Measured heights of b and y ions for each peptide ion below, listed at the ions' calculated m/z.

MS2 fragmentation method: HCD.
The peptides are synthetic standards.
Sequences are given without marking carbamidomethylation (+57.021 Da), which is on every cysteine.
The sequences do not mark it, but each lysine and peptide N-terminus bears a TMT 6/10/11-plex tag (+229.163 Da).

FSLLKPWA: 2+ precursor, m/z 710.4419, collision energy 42
[276.134, 0.15] "y(2)", [373.187, 0.28] "y(3)", [377.239, 0.50] "b(1)", [464.271, 0.80] "b(2)", [524.352, 0.75] "b(5)++",
[572.878, 0.02] "b(6)++", [577.355, 1.00] "b(3)", [665.918, 0.04] "b(7)++", [690.439, 0.81] "b(4)", [730.445, 0.29] "y(4)",
[843.529, 0.08] "y(5)", [956.613, 0.04] "y(6)", [1043.645, 0.07] "y(7)", [1047.697, 0.03] "b(5)"

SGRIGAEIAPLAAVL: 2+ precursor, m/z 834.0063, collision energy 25
[231.170, 0.04] "y(2)", [450.759, 0.01] "b(7)++", [542.819, 0.06] "b(9)++", [583.381, 0.05] "y(6)", [591.346, 0.02] "b(10)++",
[647.888, 0.11] "b(11)++", [654.419, 0.02] "y(7)", [683.406, 0.33] "b(12)++", [718.925, 0.88] "b(13)++", [768.459, 1.00] "b(14)++",
[900.510, 0.01] "b(7)", [1013.594, 0.02] "b(8)", [1084.631, 0.07] "b(9)", [1294.768, 0.01] "b(11)", [1365.805, 0.01] "b(12)",
[1436.842, 0.02] "b(13)"

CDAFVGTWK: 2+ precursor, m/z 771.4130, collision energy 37
[376.276, 0.59] "y(1)", [390.201, 0.26] "b(1)", [505.228, 1.00] "b(2)", [562.355, 0.37] "y(2)", [576.265, 0.54] "b(3)",
[663.403, 0.17] "y(3)", [720.424, 0.70] "y(4)", [723.333, 0.82] "b(4)", [819.493, 0.32] "y(5)", [822.402, 0.44] "b(5)",
[879.423, 0.24] "b(6)", [966.561, 0.17] "y(6)", [980.471, 0.22] "b(7)", [1037.598, 0.25] "y(7)", [1152.625, 0.12] "y(8)",
[1166.550, 0.07] "b(8)"

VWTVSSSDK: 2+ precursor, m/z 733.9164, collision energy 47
[329.239, 1.00] "b(1)", [376.276, 0.62] "y(1)", [491.303, 0.06] "y(2)", [515.318, 0.31] "b(2)", [578.335, 0.07] "y(3)",
[616.366, 0.21] "b(3)", [665.367, 0.08] "y(4)", [715.434, 0.04] "b(4)", [752.399, 0.10] "y(5)", [802.466, 0.03] "b(5)",
[851.467, 0.03] "y(6)", [952.515, 0.02] "y(7)"

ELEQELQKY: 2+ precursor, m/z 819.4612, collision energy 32
[359.213, 0.80] "b(1)", [472.297, 0.40] "b(2)", [539.339, 0.55] "y(2)", [601.339, 0.65] "b(3)", [667.398, 0.50] "y(3)",
[728.924, 1.00] "b(8)++", [780.482, 0.55] "y(4)", [858.441, 0.85] "b(5)", [909.524, 0.30] "y(5)", [971.525, 0.50] "b(6)",
[1037.583, 0.45] "y(6)", [1099.583, 0.40] "b(7)", [1166.625, 0.35] "y(7)", [1279.710, 0.45] "y(8)"

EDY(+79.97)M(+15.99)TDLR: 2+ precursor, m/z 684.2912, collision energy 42
[175.119, 0.28] "y(1)", [288.203, 1.00] "y(2)", [359.213, 0.09] "b(1)", [403.230, 0.06] "y(3)", [474.240, 0.19] "b(2)",
[504.278, 0.01] "y(4)", [717.269, 0.05] "b(3)"

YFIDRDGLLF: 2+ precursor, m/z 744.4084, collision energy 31
[166.086, 0.05] "y(1)", [279.170, 0.10] "y(2)", [393.234, 0.24] "b(1)", [462.761, 0.11] "b(5)++", [520.274, 1.00] "b(6)++",
[540.302, 0.16] "b(2)", [548.785, 0.07] "b(7)++", [605.327, 0.29] "b(8)++", [653.386, 0.15] "b(3)", [661.869, 0.68] "b(9)++",
[720.404, 0.60] "y(6)", [768.413, 0.56] "b(4)", [835.431, 0.09] "y(7)", [948.515, 0.16] "y(8)", [1095.583, 0.45] "y(9)",
[1096.562, 0.17] "b(7)", [1209.646, 0.09] "b(8)", [1322.731, 0.03] "b(9)"

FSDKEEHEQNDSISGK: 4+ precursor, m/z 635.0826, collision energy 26
[260.668, 0.04] "y(3)++", [317.210, 0.03] "y(4)++", [376.276, 0.04] "y(1)", [433.297, 0.29] "y(2)", [444.571, 0.02] "b(7)+++",
[487.586, 0.07] "b(8)+++", [520.329, 1.00] "y(3)", [530.272, 0.19] "b(9)+++", [533.303, 0.05] "b(5)++", [539.291, 0.02] "y(8)++",
[568.286, 0.15] "b(10)+++", [579.298, 0.02] "b(3)", [597.824, 0.06] "b(6)++", [606.628, 0.58] "b(11)+++", [633.413, 0.17] "y(4)",
[653.678, 0.02] "y(13)+++", [666.353, 0.12] "b(7)++", [673.334, 0.27] "b(13)+++", [702.344, 0.21] "b(14)+++", [720.445, 0.17] "y(5)",
[730.875, 0.11] "b(8)++", [736.863, 0.02] "y(11)++", [794.904, 0.05] "b(9)++", [835.472, 0.06] "y(6)", [851.925, 0.02] "b(10)++",
[909.439, 0.04] "b(11)++", [949.515, 0.05] "y(7)", [952.955, 0.10] "b(12)++", [1009.497, 0.03] "b(13)++"

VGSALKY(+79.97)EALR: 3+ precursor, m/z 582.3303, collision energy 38
[175.119, 1.00] "y(1)", [288.203, 0.19] "y(2)", [329.239, 0.24] "b(1)", [359.240, 0.29] "y(3)", [386.260, 0.09] "b(2)",
[473.292, 0.11] "b(3)", [488.283, 0.04] "y(4)", [507.839, 0.42] "b(6)++", [544.329, 0.23] "b(4)", [544.789, 0.05] "y(6)++",
[601.331, 0.08] "y(7)++", [629.354, 0.12] "b(7)++", [636.849, 0.05] "y(8)++", [657.413, 0.08] "b(5)", [693.875, 0.62] "b(8)++",
[708.876, 0.36] "y(10)++", [729.394, 0.62] "b(9)++", [731.312, 0.06] "y(5)", [785.936, 0.52] "b(10)++", [1416.745, 0.02] "y(10)"